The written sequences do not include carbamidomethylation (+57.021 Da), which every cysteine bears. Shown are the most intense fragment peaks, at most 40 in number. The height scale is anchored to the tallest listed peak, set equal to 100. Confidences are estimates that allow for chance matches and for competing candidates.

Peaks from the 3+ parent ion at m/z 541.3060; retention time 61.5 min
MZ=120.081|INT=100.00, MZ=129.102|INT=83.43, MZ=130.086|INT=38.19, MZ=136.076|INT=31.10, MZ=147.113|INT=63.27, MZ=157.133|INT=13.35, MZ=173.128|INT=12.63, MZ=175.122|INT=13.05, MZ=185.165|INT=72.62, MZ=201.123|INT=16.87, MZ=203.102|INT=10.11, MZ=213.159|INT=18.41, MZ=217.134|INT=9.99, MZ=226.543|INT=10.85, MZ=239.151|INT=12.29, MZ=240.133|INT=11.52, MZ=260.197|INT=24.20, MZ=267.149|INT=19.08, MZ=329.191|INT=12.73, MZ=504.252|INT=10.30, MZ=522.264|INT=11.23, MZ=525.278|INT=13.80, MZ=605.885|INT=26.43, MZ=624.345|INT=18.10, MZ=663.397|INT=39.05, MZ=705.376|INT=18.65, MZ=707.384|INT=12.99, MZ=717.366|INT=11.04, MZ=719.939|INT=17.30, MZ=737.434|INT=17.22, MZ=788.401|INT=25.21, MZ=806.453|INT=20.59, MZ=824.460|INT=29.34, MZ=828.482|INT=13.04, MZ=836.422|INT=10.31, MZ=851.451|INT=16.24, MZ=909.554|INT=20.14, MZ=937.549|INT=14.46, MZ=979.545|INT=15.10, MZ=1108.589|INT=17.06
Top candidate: VLTTVEKDSFEIIK
Posterior probability: 90%
Alternatives: none
Formula: C74H124N16O24
Monoisotopic mass: 1620.8974 Da
Precursor error: -0.8 ppm
Cleavages seen: 6 of 13
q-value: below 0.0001
Observed mass: 1620.896 Da
Fragment matches:
imm. F	120.081
y1-H2O+	129.102
a2+	185.165
y1+	147.113
y1-NH3+	130.086
y2+	260.197
y12++	705.376
b2+	213.159
y9+	1108.589
internal-TV	201.123
y7+	851.451
y8+	979.545
internal-TV-CO	173.128
internal-TT	203.102

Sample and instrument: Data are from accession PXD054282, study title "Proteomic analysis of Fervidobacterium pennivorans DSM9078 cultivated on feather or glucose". Sample from Fervidobacterium pennivorans DSM 9078. The sample: strain: DSM 9078; genome: CP003260. For digestion, trypsin was used. Instrument = Orbitrap Exploris 480.